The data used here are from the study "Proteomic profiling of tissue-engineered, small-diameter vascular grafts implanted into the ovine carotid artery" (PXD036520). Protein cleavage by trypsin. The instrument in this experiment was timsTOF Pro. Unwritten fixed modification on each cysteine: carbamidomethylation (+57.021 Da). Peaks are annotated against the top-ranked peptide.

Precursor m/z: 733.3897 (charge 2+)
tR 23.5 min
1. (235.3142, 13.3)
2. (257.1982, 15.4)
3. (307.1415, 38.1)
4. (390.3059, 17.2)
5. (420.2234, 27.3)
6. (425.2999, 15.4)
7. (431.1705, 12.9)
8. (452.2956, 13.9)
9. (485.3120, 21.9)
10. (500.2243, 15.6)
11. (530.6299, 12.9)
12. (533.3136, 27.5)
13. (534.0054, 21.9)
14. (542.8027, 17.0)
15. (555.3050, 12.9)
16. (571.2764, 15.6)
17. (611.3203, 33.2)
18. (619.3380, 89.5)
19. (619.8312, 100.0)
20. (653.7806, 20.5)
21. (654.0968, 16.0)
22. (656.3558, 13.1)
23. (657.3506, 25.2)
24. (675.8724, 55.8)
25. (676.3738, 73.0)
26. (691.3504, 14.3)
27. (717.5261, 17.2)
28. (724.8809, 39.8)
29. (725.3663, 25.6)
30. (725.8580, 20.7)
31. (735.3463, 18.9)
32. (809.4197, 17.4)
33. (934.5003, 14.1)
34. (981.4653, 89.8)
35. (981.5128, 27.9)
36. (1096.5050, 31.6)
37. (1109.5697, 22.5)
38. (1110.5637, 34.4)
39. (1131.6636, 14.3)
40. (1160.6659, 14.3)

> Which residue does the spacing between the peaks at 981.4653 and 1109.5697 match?
The gap equals 128.1044 and corresponds to lysine (K), which has a residue mass of 128.0950.

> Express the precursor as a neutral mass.
It comes to 1464.765 Da, via (m/z − 1.00728) × 2.

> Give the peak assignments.
307.1415 -> y2 +CK, 420.2234 -> y3 +L, 533.3136 -> y4 +L, 809.4197 -> y6 +FE, 981.4653 -> y8 +GD, 1109.5697 -> y9 +K, 619.3380 -> y10++ +K, 675.8724 -> y11++ +L, 485.3120 -> b4, 657.3506 -> b6 +GD, 724.8809 -> precursor-NH3++, 257.1982 -> int KK, 676.3738 -> y11++ isotope

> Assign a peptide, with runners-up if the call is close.
1. DLKKGDFELLCK (confidence 99%)

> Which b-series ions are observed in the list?
b4 and b6.

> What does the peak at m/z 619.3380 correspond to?
At m/z 619.3380: y10++, corresponding to the last 10 residues (KKGDFELLCK), charge 2+.